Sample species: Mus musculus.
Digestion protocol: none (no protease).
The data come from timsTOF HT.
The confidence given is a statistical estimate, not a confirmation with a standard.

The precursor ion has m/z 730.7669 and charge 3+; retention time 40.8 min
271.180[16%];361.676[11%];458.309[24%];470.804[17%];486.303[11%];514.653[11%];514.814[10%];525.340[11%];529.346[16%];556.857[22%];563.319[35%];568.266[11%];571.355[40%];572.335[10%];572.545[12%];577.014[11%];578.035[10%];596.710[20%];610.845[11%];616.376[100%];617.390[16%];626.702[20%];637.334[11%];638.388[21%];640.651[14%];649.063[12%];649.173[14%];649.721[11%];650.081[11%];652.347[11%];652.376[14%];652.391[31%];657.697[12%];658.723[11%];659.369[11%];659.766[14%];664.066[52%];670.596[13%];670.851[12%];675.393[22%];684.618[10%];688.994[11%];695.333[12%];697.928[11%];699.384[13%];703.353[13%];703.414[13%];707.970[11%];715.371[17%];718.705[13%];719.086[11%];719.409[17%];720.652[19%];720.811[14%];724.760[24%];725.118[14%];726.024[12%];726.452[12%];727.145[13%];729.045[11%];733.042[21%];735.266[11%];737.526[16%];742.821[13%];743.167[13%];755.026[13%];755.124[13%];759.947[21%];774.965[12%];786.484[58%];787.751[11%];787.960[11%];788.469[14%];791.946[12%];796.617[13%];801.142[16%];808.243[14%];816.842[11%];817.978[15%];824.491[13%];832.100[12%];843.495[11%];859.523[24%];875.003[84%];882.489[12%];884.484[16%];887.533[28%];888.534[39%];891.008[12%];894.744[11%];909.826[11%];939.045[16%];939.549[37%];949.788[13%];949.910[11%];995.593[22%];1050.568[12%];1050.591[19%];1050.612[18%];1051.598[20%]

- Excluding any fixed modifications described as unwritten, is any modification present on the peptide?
  No modifications to list.

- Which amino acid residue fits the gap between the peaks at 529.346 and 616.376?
  That is a gap of 87.030, so it matches serine (S) (residue mass 87.032).

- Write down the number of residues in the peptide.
  21 amino acid residues.

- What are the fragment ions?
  [(458.309, "y4"), (529.346, "y5"), (616.376, "y6"), (786.484, "y8"), (887.533, "y9"), (1050.591, "y10"), (610.845, "y12^2"), (759.947, "y15^2"), (824.491, "y16^2"), (875.003, "y17^2"), (939.045, "y18^2"), (995.593, "y19^2"), (664.066, "y19^3"), (652.391, "b12^2"), (787.960, "b15^2"), (271.180, "y2-17"), (525.340, "b5-18"), (724.760, "p-18^3"), (1051.598, "y10 M+1")]

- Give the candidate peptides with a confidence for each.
  SILKTEGLKGIYTGLSAGLLR - 99%